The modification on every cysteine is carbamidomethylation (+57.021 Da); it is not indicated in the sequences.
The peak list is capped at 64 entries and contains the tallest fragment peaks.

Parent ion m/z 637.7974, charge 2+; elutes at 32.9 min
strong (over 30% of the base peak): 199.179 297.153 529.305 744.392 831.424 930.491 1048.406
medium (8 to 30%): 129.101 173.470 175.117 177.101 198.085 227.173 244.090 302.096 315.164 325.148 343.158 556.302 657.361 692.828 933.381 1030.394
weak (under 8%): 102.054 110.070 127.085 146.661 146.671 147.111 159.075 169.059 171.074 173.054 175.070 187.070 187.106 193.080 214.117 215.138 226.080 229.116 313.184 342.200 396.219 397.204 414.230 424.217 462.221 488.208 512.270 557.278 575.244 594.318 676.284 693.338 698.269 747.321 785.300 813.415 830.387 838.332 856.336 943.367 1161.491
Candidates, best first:
#1 LLDGEATSHSASS (very strong)
Modified residues: none
Monoisotopic mass: 1273.5786 Da
Explained intensity: 25%
Source protein: Type I cytoskeletal 13-like protein (ROHU_035635, A0A498LA53)
Organism: Labeo rohita
Measured neutral mass: 1273.580 Da
Fragment matches: 199.179 is a2, 1048.406 is y11, 227.173 is b2, 302.096 is int(DGE), 933.381 is y10, 1030.394 is y11-H2O, 488.208 is y5, 747.321 is y8, 193.080 is y2, 676.284 is y7, 575.244 is y6, 1161.491 is y12, 342.200 is b3, 175.070 is y2-H2O, 110.070 is imm(H), 102.054 is imm(E)

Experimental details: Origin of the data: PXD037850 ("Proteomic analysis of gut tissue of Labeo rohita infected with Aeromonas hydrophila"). Species of origin: Labeo rohita. Conditions of this sample: material: intestine tissue; treatment: vehicle (PBS injection); time: 48 hours post infection. Protease used: trypsin. Data were collected with HCD fragmentation on Orbitrap Fusion.